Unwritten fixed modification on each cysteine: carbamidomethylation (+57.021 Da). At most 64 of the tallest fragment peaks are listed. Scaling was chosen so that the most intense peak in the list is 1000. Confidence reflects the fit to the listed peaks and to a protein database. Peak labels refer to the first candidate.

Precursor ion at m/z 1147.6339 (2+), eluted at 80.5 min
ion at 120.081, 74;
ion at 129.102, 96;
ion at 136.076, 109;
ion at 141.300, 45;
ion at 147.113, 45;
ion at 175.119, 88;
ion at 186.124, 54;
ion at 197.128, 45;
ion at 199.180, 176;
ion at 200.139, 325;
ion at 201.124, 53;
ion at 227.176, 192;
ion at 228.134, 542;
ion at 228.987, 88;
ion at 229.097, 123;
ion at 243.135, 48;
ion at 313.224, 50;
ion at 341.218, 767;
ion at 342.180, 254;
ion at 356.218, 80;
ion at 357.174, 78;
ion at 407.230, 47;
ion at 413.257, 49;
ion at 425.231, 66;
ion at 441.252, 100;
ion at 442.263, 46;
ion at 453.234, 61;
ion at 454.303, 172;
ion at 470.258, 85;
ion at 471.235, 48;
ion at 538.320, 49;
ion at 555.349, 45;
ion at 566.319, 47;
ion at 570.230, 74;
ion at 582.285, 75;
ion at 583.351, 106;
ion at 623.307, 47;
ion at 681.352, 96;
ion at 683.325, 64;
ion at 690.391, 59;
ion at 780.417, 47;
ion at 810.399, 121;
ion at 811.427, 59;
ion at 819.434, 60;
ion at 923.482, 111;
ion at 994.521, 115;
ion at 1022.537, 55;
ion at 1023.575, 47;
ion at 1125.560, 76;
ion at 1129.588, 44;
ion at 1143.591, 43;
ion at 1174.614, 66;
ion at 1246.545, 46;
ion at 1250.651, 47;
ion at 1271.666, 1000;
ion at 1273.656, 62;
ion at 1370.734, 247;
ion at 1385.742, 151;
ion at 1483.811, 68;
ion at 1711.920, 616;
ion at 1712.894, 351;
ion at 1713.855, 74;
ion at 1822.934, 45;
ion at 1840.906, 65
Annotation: 129.102 y(1)-H2O, 147.113 y(1), 197.128 int. VP, 199.180 int. IL-CO, 200.139 a(2), 227.176 int. IL, 228.134 b(2), 243.135 int. LE, 313.224 a(3), 341.218 b(3), 356.218 int. LLE, 441.252 int. PMIV, 454.303 b(4), 555.349 a(5), 566.319 b(5)-NH3, 583.351 b(5), 690.391 y(6), 811.427 b(7), 819.434 y(7), 1023.575 b(9), 1174.614 y(12), 1271.666 y(13), 1370.734 y(14), 1483.811 y(15), 1711.920 y(17), 1822.934 y(18)-H2O
Assignment: NILLEPMIVPGGGAIEVELAMK [99%]
PTMs: none
Elemental formula: C103H176N24O30S2
Calculated monoisotopic mass: 2293.2426 Da
Share of listed intensity explained: 62%
Backbone bonds with an ion: 11 of 21
Measured neutral mass: 2293.253 Da

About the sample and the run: The sample: organism: Metallosphaera javensis; material: whole cells; treatment: none (host monoculture). The proteins had been digested by trypsin. Peptides were fragmented with HCD and the spectra were recorded on Orbitrap Exploris 480.